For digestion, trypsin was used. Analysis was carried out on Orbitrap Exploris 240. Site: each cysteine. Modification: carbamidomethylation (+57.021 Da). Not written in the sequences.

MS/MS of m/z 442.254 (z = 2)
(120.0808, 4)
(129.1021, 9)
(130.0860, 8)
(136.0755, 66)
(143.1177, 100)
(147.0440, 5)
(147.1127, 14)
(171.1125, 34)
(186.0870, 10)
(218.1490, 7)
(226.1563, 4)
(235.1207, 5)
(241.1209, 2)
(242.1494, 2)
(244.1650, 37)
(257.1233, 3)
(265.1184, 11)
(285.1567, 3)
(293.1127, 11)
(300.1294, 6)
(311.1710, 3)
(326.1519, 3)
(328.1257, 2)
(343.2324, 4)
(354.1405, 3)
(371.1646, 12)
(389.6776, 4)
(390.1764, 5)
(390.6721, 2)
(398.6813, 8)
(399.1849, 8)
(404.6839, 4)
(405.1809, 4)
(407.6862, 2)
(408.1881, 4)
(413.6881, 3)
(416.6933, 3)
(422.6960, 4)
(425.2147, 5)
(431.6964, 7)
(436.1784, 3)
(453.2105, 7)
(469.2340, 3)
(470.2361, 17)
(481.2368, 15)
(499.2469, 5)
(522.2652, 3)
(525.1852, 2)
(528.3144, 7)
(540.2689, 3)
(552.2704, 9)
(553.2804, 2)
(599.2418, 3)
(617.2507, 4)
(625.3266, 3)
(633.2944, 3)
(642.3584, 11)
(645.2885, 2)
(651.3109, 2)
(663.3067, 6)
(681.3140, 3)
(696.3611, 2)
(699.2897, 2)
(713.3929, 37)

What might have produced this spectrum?
AVANANVPK (0.98)

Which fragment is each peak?
a2	143.12
y2	244.17
y7	713.39
b2	171.11
y1	147.11
ANAN internal	371.16
y6	642.36
AN internal	186.09
y1-H2O	129.10
y1-NH3	130.09
y5	528.31
NAN internal	300.13
y2-H2O	226.16
y3	343.23
VAN internal	285.16
NVP internal	311.17
y6-NH3	625.33
ANA internal	257.12
b3	242.15
y7-NH3	696.36

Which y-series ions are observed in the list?
y1, y2, y3, y5, y6 and y7.

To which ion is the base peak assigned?
Peak m/z 143.1177 -> a2: the first 2 residues (AV), charge 1+, minus CO.